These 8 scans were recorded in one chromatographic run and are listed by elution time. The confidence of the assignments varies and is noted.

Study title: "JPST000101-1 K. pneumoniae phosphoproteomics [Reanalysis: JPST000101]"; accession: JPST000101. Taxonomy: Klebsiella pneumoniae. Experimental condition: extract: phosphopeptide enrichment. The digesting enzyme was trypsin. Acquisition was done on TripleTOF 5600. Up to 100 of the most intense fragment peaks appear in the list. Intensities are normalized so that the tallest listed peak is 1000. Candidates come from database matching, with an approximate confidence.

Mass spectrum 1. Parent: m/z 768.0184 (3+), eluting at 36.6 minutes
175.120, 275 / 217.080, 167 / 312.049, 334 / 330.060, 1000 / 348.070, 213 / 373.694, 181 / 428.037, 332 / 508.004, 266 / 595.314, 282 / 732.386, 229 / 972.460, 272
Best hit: DEGGPGHRPQYGDGFHSAYVR
Estimated probability: 60%
Assignments: 175.12 = y(1), 595.31 = y(5), 732.39 = y(6), 972.46 = y(17)++, 217.08 = a(2)

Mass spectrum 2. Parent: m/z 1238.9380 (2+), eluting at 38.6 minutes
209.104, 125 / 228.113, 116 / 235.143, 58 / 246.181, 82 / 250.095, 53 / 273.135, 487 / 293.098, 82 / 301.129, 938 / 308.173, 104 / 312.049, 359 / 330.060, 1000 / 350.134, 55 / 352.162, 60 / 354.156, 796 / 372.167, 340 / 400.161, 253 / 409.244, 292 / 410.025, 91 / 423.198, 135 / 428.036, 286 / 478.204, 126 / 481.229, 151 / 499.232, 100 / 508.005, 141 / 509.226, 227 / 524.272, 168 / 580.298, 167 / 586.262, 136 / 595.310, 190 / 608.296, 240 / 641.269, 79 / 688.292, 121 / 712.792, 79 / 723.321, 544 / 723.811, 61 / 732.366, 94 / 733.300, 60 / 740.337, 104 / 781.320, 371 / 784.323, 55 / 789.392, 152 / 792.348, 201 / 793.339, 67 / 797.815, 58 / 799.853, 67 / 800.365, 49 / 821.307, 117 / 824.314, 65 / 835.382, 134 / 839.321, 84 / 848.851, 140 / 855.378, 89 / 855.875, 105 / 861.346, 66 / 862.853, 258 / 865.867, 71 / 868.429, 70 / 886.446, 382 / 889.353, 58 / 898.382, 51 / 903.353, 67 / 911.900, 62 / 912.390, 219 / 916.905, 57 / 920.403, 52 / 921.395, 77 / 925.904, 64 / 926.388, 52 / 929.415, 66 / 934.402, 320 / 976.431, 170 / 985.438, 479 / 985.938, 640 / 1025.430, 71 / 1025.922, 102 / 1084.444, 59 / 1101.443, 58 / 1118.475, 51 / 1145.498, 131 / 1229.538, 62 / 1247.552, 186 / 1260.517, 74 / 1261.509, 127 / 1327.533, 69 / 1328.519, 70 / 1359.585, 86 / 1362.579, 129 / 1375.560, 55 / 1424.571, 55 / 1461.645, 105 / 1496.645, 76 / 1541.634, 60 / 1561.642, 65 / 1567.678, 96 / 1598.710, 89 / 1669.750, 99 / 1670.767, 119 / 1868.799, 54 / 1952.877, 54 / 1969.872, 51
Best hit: no reliable match

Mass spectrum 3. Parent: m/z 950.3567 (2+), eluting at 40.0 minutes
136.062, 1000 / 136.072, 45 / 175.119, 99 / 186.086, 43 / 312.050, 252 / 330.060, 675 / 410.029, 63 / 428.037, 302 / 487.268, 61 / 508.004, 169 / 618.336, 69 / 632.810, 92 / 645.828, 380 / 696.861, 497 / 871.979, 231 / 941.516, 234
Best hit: no reliable match

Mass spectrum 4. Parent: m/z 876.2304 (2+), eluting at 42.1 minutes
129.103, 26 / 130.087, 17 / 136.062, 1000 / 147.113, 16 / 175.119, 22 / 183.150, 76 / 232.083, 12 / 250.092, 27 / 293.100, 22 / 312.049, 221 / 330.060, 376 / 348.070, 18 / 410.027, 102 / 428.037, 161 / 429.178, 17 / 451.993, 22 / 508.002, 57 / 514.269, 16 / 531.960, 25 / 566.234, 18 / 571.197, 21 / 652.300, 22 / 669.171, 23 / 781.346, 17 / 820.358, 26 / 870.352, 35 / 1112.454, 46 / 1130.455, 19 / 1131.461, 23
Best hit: no peptide assigned

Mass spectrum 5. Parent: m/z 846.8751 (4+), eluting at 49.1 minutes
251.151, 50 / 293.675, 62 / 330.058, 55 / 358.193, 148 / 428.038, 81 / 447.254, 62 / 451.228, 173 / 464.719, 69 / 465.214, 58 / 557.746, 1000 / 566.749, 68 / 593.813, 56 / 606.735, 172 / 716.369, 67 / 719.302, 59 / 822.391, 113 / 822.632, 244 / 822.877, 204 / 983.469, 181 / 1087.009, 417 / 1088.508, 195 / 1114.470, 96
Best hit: SRQSS(+79.97)ERDADPQINFDDVDLDADEGRPTR
Estimated probability: 20%
Competing matches: SRQS(+79.97)SERDADPQINFDDVDLDADEGRPTR [20%]; S(+79.97)RQSSERDADPQINFDDVDLDADEGRPTR [15%]
The fragments leave the site open.
Assignments (first sequence): 293.68 = y(5)++, 358.19 = y(6)++, 451.23 = y(8)++, 1087.01 = y(19)++, 606.74 = b(10)++, 464.72 = b(8)-H3PO4++, 557.75 = b(10)-H3PO4++

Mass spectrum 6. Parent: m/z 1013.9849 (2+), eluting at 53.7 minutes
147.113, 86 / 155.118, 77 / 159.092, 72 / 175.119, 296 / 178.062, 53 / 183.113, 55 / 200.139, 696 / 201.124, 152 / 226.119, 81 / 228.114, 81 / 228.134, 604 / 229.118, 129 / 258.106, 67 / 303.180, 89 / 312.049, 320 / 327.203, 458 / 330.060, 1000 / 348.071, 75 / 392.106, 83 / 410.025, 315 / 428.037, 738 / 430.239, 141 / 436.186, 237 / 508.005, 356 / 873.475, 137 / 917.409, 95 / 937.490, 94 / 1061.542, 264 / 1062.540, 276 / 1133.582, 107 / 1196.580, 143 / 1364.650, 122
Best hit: NIVLC(+57.02)C(+57.02)AAGMSTSM(+15.99)LVQR
Estimated probability: 70%
Competing matches: NIVLC(+57.02)C(+57.02)AAGM(+15.99)STSMLVQR [20%]
The fragments leave the site open.
Assignments (first sequence): 175.12 = y(1), 303.18 = y(2), 937.49 = y(8), 1196.58 = y(11), 228.13 = b(2), 327.20 = b(3), 873.48 = y(8)-CH4SO, 1061.54 = y(10)-CH4SO, 200.14 = a(2), 392.11 = C(+57.02)C(+57.02)A internal, 1062.54 = y(10)-CH4SO isotope

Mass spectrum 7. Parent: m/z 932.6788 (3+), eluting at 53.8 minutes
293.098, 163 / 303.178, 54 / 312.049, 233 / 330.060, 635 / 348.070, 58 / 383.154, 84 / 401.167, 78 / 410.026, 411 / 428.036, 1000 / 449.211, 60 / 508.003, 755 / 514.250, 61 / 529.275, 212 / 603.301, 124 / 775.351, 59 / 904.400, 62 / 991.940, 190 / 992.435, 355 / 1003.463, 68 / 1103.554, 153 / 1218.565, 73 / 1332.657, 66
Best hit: not identified

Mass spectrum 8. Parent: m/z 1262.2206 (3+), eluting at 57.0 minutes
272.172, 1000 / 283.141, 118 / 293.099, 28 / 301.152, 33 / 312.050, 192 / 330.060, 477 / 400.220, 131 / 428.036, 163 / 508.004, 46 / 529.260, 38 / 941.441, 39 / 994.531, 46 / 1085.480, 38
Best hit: DGKVETYFVALDETGHVM(+15.99)NSGYQTC(+57.02)AEYDTDPR
Estimated probability: 60%
Assignments: 272.17 = y(2), 301.15 = b(3), 400.22 = b(4), 529.26 = b(5), 283.14 = b(3)-H2O